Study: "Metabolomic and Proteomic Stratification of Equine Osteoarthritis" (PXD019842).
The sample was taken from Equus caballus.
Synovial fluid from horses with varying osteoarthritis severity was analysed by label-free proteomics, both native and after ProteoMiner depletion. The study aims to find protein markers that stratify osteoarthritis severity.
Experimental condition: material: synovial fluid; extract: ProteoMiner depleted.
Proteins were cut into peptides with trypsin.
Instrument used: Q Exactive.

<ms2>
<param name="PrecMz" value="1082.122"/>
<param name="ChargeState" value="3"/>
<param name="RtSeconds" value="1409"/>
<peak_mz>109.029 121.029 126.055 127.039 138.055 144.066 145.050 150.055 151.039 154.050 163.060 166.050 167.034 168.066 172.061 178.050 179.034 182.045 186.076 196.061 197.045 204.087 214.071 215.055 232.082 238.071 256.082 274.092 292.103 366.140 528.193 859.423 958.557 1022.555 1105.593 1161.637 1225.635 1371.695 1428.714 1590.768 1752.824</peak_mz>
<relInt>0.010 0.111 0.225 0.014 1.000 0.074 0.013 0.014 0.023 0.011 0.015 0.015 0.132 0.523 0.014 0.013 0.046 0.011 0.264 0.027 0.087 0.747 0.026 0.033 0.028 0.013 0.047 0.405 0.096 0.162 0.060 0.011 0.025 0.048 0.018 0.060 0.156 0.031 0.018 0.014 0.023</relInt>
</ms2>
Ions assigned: none made
Shortlist: no reliable match
Precursor neutral mass: 3243.344 Da